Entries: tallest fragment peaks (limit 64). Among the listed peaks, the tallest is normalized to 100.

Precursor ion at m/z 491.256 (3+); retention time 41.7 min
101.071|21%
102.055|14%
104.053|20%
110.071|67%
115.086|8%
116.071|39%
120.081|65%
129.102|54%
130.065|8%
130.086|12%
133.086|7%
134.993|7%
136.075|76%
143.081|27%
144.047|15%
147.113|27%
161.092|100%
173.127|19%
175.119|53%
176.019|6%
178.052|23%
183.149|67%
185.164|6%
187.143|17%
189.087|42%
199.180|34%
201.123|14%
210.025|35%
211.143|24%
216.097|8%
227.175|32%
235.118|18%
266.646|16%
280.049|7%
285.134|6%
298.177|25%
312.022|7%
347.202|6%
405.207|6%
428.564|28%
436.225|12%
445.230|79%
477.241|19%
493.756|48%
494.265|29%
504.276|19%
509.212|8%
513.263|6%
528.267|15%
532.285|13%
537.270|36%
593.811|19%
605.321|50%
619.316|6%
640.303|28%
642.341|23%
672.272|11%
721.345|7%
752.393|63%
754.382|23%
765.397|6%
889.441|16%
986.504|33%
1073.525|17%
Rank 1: TSPISPHFTVTER
Match confidence: 99%
Competing matches: -
Mods: none
Molecular formula: C65H102N18O21
Calculated monoisotopic mass: 1470.7467 Da
Share of listed intensity explained: 60%
From protein: Acrosin-binding protein (ACRBP, Q8NEB7)
Location: 150-162
Neutral mass: 1470.746 Da
Peak identities: {"161.092": "a2", "445.230": "y7²⁺", "110.071": "imm H", "183.149": "int. PI-CO", "120.081": "imm F", "752.393": "y6", "175.119": "y1", "605.321": "y5", "493.756": "y8²⁺", "189.087": "b2", "537.270": "y9²⁺", "986.504": "y8", "428.564": "y11³⁺", "298.177": "int. SPI", "211.143": "int. PI", "642.341": "y11²⁺", "593.811": "y10²⁺", "504.276": "y4", "173.127": "int. IS-CO", "235.118": "int. PH", "1073.525": "y9", "889.441": "y7", "528.267": "y9-H2O²⁺", "102.055": "imm E", "201.123": "int. IS", "532.285": "int. PISPH", "436.225": "y7-H2O²⁺", "405.207": "y3", "285.134": "int. HF"}

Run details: organism=Homo sapiens. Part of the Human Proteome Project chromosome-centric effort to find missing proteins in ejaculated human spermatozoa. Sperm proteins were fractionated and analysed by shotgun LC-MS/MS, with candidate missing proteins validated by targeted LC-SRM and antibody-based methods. Conditions of this sample: material: ejaculated spermatozoa. Ion dissociation was performed by HCD.